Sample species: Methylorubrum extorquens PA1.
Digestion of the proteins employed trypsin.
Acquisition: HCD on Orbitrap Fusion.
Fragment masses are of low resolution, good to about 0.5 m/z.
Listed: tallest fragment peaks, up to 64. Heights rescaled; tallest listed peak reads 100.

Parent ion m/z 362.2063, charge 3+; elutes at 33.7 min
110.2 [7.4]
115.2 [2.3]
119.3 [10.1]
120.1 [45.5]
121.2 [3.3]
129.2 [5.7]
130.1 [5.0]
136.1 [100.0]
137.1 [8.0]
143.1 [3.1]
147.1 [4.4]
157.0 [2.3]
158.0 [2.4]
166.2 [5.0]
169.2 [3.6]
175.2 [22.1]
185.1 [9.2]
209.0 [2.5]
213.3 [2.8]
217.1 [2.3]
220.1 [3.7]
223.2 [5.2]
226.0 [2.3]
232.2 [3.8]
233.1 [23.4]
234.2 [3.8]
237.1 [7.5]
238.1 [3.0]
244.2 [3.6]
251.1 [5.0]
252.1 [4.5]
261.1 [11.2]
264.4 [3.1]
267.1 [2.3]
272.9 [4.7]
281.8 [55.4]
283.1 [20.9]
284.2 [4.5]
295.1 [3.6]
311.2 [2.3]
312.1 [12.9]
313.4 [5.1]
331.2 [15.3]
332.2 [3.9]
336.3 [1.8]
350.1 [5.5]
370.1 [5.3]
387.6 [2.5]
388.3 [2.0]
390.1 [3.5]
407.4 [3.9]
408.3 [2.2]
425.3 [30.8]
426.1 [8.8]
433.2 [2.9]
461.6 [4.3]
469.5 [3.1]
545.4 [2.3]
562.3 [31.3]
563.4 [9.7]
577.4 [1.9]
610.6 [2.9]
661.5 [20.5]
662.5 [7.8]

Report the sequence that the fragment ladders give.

Converting the precursor at m/z 362.2063 (3+) to neutral mass gives 1083.597 Da.

y fragments, read from the C-terminus, starting with one water and one proton (19.018):
y1 175.2: +156.2 = R
y2 312.1: +136.9 = H
y3 425.3: +113.2 = L/I
y4 562.3: +137.0 = H
y5 661.5: +99.2 = V
From the end of the y ladder to the whole peptide (MH+): 423.1 = an unresolved gap

Sequence with mass gaps: <gap 423.1>VHLHR. Each L may be isoleucine.

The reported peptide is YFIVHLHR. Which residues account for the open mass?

Gap 423.1 -> YFI (423.216)
Total: 1083.598 Da calculated, 1083.597 Da from the precursor.

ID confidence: 99%
Explained peaks: immonium Y = 136.1; y4(2+) = 281.8; immonium F = 120.1; y4 = 562.3; y3 = 425.3; y1 = 175.2; a2 = 283.1; y5 = 661.5; y5(2+) or b5(2+) = 331.2; y2 = 312.1; y4 iso1 = 563.4; y3 iso1 = 426.1; y5 iso1 = 662.5; b2 = 311.2